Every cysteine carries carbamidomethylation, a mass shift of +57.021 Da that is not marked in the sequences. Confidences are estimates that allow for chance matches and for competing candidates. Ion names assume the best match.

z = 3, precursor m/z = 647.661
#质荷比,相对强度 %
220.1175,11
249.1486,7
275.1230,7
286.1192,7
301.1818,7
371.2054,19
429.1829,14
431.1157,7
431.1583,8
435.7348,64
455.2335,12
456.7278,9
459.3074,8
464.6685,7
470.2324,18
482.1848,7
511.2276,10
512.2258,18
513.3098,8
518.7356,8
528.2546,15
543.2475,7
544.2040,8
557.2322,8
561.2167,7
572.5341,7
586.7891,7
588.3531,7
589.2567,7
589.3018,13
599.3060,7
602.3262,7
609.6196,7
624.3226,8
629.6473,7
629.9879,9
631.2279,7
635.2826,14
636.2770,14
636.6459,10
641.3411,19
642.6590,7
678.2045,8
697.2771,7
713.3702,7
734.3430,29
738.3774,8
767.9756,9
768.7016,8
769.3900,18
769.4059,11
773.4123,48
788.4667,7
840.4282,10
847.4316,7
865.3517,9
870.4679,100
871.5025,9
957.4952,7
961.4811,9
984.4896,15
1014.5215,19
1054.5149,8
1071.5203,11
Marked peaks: {"y7": 773.4123, "y8": 870.4679, "y8 2+": 435.7348, "y9": 957.4952, "y10": 1014.5215, "y12 2+": 586.7891, "b3": 429.1829, "b4": 528.2546, "b5": 641.3411, "b7": 769.4059, "b8": 840.4282, "b10": 984.4896, "b11": 1071.5203, "b4-NH3": 511.2276, "b5-NH3": 624.3226, "b9-H2O 2+": 455.2335, "b11-NH3": 1054.5149}
Suggested sequence: QHYVLAGASGSPGEEVAIR
Confidence: very strong, 99%
Modified residues: none
Elemental formula: C84H133N25O28
Backbone bonds with an ion: 9 of 18
Species: Homo sapiens
Precursor neutral mass: 1939.961 Da

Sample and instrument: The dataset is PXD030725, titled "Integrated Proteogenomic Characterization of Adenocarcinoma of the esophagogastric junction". The sample comes from Homo sapiens. The sample: material: esophagogastric junction tissue. For digestion, trypsin was used. Source instrument: autoflex.